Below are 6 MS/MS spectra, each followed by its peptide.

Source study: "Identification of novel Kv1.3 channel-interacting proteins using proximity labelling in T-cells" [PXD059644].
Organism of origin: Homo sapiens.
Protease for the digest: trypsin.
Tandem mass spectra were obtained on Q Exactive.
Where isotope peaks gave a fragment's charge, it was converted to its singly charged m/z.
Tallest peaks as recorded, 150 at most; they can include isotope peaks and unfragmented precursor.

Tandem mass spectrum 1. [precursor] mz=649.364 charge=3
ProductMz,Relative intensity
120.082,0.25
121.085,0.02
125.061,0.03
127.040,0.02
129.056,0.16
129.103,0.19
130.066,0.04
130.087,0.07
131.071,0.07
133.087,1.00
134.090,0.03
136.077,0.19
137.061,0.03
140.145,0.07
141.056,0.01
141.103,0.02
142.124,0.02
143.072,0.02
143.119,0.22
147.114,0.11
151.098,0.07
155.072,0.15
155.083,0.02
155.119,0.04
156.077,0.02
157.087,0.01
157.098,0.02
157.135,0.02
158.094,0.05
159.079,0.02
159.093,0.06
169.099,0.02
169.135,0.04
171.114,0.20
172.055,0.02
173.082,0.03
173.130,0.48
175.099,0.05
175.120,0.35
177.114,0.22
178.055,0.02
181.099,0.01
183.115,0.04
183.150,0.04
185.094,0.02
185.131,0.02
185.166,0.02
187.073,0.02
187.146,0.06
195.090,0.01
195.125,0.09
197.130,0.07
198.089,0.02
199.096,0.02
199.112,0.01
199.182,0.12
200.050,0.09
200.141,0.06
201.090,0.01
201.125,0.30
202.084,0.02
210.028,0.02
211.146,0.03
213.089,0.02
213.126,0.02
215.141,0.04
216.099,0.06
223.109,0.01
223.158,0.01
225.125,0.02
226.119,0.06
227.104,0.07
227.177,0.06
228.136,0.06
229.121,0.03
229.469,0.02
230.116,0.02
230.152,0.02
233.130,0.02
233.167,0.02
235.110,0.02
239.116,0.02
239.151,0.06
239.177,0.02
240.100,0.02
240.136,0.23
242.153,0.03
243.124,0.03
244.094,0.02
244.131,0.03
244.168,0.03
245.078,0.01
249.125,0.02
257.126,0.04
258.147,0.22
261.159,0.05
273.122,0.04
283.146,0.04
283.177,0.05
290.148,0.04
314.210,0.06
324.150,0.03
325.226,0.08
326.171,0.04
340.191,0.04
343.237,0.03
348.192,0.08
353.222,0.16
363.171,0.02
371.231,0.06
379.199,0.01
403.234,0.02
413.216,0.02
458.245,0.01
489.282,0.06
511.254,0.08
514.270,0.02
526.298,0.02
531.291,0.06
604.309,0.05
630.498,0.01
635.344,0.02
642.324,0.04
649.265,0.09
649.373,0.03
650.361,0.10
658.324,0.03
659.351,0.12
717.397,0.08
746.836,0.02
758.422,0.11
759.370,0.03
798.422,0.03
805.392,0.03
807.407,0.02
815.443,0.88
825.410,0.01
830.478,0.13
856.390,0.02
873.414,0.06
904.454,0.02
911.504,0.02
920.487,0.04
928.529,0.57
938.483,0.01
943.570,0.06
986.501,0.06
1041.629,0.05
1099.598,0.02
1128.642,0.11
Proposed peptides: {"QDYLKGLSIIGVQQIDR": "99%"}
Intensity explained: 30%
Species: Homo sapiens
Ions assigned: y7 = 815.44, y8 = 928.53, y1 = 175.12, internal GLS-H2O = 240.14, internal GLS = 258.15, immonium Y = 136.08, y5 = 659.35, y10 = 1128.64, y6 = 758.42, internal LSI = 314.21, internal GLSI = 371.23, a2 = 216.10, y4 = 531.29, y1-NH3 = 158.09, y2-NH3 = 273.12, y5-NH3 = 642.32, y2 = 290.15, y7-NH3 = 798.42, y3 = 403.23, y8-NH3 = 911.50, b2 = 244.09, y4-NH3 = 514.27, internal GVQQ = 413.22

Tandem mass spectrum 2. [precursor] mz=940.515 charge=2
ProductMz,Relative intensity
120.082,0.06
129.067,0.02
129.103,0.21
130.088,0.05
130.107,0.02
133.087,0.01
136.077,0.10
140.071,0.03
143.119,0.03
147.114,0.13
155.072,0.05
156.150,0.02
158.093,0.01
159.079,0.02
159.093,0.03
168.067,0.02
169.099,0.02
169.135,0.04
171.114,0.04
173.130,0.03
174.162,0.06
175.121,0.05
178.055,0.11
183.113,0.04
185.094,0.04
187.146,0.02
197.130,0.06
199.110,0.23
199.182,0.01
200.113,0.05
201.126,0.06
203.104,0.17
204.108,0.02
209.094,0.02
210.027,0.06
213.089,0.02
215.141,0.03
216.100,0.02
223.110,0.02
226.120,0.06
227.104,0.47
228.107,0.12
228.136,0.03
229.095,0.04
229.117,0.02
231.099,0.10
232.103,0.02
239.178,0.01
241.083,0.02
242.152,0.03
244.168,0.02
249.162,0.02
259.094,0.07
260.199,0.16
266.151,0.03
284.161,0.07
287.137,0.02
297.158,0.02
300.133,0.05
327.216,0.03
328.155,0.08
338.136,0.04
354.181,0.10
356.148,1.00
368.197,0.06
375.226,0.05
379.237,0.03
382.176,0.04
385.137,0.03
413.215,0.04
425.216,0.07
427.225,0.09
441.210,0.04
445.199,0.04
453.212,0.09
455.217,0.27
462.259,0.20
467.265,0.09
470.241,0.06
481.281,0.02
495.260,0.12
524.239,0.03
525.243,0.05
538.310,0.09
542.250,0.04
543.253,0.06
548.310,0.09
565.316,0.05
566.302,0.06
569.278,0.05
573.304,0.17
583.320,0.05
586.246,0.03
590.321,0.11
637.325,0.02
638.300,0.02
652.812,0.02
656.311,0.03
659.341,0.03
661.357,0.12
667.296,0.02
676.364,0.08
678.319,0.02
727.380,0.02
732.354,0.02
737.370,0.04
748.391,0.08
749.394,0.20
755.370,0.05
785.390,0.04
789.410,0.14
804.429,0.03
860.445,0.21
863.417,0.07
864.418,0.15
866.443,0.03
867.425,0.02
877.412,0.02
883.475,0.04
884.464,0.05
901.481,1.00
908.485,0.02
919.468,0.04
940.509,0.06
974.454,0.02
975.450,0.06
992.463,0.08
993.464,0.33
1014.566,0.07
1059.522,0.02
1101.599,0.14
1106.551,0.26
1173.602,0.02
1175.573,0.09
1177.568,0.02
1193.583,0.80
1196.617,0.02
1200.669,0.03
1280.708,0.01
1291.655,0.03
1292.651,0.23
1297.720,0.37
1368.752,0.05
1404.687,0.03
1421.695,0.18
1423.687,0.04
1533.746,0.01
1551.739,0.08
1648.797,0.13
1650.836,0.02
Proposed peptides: {"LGLGGNAPVSIPQQSQSVK": "99%"}
Intensity explained: 25%
Species: Homo sapiens
Ions assigned: y8 = 901.48, y12 = 1297.72, y1-H2O = 129.10, y10 = 1101.60, y1 = 147.11, b6-NH3 = 495.26, internal PQQ = 354.18, internal IPQQ = 467.27, y5 = 548.31, y6 = 676.36, y9 = 1014.57, internal PVS = 284.16, b7-NH3 = 566.30, b7 = 583.32, b7-H2O = 565.32, y1-NH3 = 130.09, internal GGNA = 300.13, y13 = 1368.75, b2 = 171.11, y8-H2O = 883.48, internal GGN = 229.10, internal PQQS = 441.21, internal GLG = 228.14, a2 = 143.12, internal PVS-H2O = 266.15, y6-NH3 = 659.34, y11 = 1200.67, y7 = 804.43, y1-H2O isotope = 130.11

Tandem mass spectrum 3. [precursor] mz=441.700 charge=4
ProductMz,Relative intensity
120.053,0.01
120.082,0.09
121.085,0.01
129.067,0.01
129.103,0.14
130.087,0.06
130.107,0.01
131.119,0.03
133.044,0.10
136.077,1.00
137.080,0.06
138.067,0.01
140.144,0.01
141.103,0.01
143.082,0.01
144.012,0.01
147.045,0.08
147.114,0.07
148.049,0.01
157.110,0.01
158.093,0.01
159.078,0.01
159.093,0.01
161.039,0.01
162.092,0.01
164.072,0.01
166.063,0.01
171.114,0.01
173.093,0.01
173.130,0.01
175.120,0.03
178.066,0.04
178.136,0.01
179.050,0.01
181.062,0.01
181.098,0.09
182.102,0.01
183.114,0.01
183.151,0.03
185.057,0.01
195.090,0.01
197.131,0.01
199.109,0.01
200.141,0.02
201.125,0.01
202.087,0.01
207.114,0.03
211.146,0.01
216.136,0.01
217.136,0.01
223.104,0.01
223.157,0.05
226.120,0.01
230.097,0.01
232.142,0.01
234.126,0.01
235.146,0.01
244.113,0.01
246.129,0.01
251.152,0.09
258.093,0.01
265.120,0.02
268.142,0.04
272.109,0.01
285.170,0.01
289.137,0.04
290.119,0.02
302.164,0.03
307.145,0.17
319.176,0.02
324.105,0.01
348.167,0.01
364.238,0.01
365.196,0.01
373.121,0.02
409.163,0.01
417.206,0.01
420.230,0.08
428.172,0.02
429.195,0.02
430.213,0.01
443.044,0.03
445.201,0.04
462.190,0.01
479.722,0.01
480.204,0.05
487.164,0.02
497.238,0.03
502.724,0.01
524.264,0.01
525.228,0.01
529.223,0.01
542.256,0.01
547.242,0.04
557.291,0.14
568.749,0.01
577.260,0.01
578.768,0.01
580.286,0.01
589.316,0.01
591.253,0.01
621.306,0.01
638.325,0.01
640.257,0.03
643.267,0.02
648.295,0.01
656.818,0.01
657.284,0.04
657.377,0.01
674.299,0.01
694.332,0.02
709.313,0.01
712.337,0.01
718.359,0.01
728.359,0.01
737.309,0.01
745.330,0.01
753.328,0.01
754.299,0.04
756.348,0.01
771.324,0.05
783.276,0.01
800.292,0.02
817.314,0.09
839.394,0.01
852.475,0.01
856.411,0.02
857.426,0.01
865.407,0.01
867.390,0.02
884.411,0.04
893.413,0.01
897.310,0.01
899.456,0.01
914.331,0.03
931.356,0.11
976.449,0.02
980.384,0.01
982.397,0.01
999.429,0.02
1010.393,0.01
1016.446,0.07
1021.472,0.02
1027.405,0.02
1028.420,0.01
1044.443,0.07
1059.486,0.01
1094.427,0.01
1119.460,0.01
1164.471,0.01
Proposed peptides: {"YC(+57.02)QRPC(+57.02)DNLHLC(+57.02)K": "90%"}
Intensity explained: 52%
Species: Homo sapiens
Ions assigned: immonium Y = 136.08, y2 = 307.15, y4 = 557.29, y1-H2O = 129.10, immonium C(cam) = 133.04, internal LH = 251.15, y3 = 420.23, y1 = 147.11, y1-NH3 = 130.09, immonium Y isotope = 137.08, internal LH-CO = 223.16, internal C(+57.02)QR = 445.20, y2-H2O = 289.14, y2-NH3 = 290.12, internal PC(+57.02)DN = 487.16, internal PC(+57.02)D = 373.12, internal QR = 285.17, internal RPC(+57.02)D = 529.22, b2 = 324.11, internal PC(+57.02) = 258.09, internal NLH = 365.20, internal PC(+57.02)DNLH = 737.31, internal LHL = 364.24, b7 = 980.38, y11-NH3++ = 712.34, internal PC(+57.02)-CO = 230.10, internal C(+57.02)QRP = 542.26, y10++ = 656.82, y9++ = 578.77, y1-H2O isotope = 130.11, b8 = 1094.43, y8 = 1059.49

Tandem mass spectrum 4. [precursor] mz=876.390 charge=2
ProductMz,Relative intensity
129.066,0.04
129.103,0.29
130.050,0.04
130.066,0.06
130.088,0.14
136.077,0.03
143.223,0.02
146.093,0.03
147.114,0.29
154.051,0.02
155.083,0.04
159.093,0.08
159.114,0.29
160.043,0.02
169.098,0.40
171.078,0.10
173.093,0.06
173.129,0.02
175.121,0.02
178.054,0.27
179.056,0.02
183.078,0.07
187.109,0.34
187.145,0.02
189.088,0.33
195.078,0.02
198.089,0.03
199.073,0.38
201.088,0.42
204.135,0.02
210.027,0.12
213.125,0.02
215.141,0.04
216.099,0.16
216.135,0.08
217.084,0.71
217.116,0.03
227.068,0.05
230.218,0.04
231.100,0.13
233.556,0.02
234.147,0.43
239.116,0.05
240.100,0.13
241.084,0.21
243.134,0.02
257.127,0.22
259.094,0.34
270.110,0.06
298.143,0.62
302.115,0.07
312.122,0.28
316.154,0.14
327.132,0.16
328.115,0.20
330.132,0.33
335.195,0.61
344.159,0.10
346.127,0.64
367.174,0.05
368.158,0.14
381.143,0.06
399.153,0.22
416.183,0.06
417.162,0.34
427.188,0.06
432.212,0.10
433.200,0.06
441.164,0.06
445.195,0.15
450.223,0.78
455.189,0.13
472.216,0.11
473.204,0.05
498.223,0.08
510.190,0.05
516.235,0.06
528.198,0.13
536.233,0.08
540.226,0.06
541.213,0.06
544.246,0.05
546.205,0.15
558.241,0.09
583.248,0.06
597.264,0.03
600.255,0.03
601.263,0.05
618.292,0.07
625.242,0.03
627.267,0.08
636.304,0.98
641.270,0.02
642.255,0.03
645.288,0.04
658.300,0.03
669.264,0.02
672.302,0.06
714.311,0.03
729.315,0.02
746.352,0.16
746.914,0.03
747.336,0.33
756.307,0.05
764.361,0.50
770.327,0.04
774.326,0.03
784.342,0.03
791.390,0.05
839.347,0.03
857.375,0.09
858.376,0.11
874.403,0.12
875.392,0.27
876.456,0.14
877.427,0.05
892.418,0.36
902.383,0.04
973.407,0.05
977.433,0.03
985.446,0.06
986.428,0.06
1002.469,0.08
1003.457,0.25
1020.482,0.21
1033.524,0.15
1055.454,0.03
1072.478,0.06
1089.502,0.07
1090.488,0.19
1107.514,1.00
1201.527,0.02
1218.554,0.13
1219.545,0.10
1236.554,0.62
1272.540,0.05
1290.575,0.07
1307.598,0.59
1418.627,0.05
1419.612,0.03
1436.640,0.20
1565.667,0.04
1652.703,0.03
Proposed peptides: {"VSEEAESQQQWDTSK": "99%"}
Intensity explained: 77%
Species: Homo sapiens
Ions assigned: y9 = 1107.51, y5 = 636.30, y4 = 450.22, internal SE = 217.08, internal SEE = 346.13, b3-H2O = 298.14, y10 = 1236.55, y3 = 335.20, y11 = 1307.60, y6 = 764.36, y2 = 234.15, internal EA = 201.09, b2-H2O = 169.10, internal SE-H2O = 199.07, y7 = 892.42, b2 = 187.11, internal EE = 259.09, internal SEEA = 417.16, y6-NH3 = 747.34, internal EEA = 330.13, internal TS = 189.09, a2 = 159.11, y1 = 147.11, y1-H2O = 129.10, internal EEA-H2O = 312.12, y8-NH3 = 1003.46, internal QQ = 257.13, internal EE-H2O = 241.08, y8 = 1020.48, internal SEE-H2O = 328.12, y12 = 1436.64, y9-NH3 = 1090.49, y6-H2O = 746.35, internal SQ = 216.10, b4 = 445.20, y1-NH3 = 130.09, b3 = 316.15, y10-H2O = 1218.55, internal EE-CO = 231.10, y7-H2O = 874.40, internal SQQQ = 472.22, y4-H2O = 432.21, internal SQQ = 344.16, internal TS-H2O = 171.08, y8-H2O = 1002.47, b5-H2O = 498.22, immonium W = 159.09, b6-H2O = 627.27, y2-H2O = 216.14, y5-H2O = 618.29, internal WD = 302.12, y11-NH3 = 1290.58, internal EA-H2O = 183.08, y9-H2O = 1089.50, internal EA-CO = 173.09, internal AESQ = 416.18, b4-H2O = 427.19, y4-NH3 = 433.20, b5 = 516.24, y12-H2O = 1418.63, internal ESQQ = 473.20, internal SQ-H2O = 198.09, y12-NH3 = 1419.61, y14 = 1652.70

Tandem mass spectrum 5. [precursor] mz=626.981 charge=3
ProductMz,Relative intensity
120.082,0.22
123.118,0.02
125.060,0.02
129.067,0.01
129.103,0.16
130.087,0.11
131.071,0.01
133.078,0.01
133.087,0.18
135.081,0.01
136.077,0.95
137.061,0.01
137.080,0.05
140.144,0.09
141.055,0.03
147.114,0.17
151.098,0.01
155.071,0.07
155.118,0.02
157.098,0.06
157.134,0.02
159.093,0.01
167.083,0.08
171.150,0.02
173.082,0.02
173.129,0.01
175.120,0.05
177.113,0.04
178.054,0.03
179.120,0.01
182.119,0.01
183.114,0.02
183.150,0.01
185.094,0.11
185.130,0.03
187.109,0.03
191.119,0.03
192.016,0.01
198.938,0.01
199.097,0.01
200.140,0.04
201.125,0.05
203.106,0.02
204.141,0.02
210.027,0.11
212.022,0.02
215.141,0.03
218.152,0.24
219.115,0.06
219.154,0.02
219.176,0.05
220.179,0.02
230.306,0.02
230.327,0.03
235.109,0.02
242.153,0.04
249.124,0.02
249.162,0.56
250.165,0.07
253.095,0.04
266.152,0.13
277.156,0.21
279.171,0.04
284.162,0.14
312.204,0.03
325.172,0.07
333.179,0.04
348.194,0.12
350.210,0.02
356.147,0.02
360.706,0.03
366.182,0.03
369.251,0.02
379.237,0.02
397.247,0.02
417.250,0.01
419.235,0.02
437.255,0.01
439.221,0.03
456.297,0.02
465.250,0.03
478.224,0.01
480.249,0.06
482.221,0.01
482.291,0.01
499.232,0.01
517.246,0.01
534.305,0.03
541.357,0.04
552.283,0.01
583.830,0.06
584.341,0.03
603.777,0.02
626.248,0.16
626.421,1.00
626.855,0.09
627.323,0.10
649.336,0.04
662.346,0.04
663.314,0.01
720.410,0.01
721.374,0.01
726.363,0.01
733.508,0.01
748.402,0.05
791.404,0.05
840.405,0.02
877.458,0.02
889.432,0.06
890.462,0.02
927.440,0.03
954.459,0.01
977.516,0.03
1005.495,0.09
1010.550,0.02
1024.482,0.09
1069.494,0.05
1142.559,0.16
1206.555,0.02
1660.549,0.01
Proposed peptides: {"YIPSVLHDVEM(+15.99)VFDAK": "99%"}
Intensity explained: 52%
Species: Homo sapiens
Ions assigned: immonium Y = 136.08, a2 = 249.16, y2 = 218.15, immonium F = 120.08, b2 = 277.16, y1 = 147.11, y10-CH4SO = 1142.56, y1-H2O = 129.10, internal PSV = 284.16, internal PSV-H2O = 266.15, internal PS = 185.09, y1-NH3 = 130.09, y9-CH4SO = 1005.50, internal PS-H2O = 167.08, a2 isotope = 250.17, y4 = 480.25, internal PS-CO = 157.10, y9 = 1069.49, immonium Y isotope = 137.08, y7-CH4SO = 791.40, y2-NH3 = 201.13, y2-H2O = 200.14, internal HD = 253.10, y3 = 333.18, internal PSVLHD = 649.34, internal VLHD = 465.25, internal LHD = 366.18, internal SV = 187.11, internal PSVLH = 534.31, y2 isotope = 219.15, y10++ = 603.78, y8-CH4SO = 890.46, internal IPSV = 397.25, y10 = 1206.56, y8 = 954.46, internal SVLH = 437.26

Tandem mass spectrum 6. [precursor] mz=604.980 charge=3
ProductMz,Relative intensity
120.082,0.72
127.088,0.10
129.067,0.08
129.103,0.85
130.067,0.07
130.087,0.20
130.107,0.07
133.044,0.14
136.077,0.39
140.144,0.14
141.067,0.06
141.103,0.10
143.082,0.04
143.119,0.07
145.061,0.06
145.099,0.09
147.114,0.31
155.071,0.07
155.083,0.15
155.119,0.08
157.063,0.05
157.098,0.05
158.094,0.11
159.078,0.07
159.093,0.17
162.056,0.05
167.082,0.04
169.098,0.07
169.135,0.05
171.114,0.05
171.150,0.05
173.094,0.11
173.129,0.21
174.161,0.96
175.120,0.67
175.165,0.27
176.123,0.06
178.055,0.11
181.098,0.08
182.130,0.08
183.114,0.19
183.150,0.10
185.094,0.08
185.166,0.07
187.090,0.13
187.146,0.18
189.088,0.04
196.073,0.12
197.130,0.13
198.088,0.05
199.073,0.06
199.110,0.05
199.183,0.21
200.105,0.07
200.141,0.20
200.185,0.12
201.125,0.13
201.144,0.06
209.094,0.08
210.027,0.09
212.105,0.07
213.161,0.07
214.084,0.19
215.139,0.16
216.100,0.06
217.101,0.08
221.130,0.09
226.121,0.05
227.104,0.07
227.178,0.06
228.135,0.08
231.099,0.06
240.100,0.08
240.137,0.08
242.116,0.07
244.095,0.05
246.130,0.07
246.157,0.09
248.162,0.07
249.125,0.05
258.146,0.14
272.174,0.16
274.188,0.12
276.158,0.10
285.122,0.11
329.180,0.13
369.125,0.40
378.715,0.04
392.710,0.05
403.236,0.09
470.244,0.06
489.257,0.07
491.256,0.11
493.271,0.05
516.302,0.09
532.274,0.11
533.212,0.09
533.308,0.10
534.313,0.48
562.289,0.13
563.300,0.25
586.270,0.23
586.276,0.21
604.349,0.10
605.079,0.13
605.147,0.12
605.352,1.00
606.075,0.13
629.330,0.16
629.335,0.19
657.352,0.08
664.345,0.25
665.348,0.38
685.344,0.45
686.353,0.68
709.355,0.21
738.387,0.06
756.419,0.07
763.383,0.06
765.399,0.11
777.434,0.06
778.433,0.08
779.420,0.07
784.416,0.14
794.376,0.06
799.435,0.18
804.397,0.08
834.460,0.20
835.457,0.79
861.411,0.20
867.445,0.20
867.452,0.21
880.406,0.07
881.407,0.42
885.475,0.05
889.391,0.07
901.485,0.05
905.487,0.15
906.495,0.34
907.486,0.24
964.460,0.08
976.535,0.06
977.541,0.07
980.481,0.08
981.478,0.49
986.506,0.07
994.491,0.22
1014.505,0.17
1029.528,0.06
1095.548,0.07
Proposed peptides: {"HRYEVVTELGPEEVR": "99%"}
Intensity explained: 19%
Species: Homo sapiens
Ions assigned: y6 = 686.35, y1 = 175.12, b5 = 685.34, immonium Y = 136.08, b4 = 586.27, b7-H2O = 867.45, y7 = 799.44, b8 = 1014.51, y5 = 629.33, b6 = 784.42, y2 = 274.19, y1-NH3 = 158.09, y4 = 532.27, internal YEVV = 491.26, b2-H2O = 276.16, y3 = 403.24, a5 = 657.35, a8 = 986.51, a6 = 756.42, y9 = 1029.53, y1 isotope = 176.12, b7 = 885.48, b6++ = 392.71